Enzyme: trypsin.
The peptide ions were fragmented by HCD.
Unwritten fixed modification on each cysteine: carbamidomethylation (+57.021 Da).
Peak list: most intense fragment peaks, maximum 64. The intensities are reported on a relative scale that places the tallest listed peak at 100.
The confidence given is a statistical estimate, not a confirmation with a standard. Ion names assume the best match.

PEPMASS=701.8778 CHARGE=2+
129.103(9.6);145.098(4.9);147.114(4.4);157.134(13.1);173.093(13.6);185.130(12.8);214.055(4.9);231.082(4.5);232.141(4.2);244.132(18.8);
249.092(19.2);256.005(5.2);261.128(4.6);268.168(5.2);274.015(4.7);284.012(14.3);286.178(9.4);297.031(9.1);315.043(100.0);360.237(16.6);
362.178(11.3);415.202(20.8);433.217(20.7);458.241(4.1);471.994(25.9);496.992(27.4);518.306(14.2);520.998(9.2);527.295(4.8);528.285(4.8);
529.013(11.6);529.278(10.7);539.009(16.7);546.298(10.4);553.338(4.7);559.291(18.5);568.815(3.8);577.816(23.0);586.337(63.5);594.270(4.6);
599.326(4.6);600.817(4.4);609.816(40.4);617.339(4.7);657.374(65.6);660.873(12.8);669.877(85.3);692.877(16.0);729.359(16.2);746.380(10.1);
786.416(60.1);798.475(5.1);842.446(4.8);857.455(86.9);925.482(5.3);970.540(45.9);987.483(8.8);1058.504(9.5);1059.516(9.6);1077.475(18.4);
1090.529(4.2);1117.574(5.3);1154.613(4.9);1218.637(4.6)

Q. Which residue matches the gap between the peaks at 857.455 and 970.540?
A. The peaks are 113.085 apart, matching leucine or isoleucine (L/I) with residue mass 113.084.

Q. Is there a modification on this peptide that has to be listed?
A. Modified: yes (oxidation on M4).

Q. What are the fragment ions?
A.
147.11,y(1) +K
360.24,y(3) +GR
586.34,y(5) +PE
657.37,y(6) +A
786.42,y(7) +E
857.46,y(8) +A
970.54,y(9) +L
1117.57,y(10) +M(ox)
559.29,y(10)++
609.82,y(11)++ +T
185.13,b(2) +AL
286.18,b(3) +T
433.22,b(4) +M(ox)
546.30,b(5) +L
617.34,b(6) +A
746.38,b(7) +E
129.10,y(1)-H2O
527.30,y(10)-CH4SO++
577.82,y(11)-CH4SO++
268.17,b(3)-H2O
415.20,b(4)-H2O
528.29,b(5)-H2O
553.34,b(6)-CH4SO
599.33,b(6)-H2O
157.13,a(2)
518.31,a(5)
669.88,precursor-CH4SO++
692.88,precursor-H2O++
231.08,internal-TM(ox)-H2O
249.09,internal-TM(ox)
261.13,internal-M(ox)L
362.18,internal-LTM(ox)

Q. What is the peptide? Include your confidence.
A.
1) ALTM(ox)LAEAPEGRK, probability 99%

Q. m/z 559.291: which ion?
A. m/z 559.291 represents y(10)++, namely the last 10 residues (MLAEAPEGRK), charge 2+.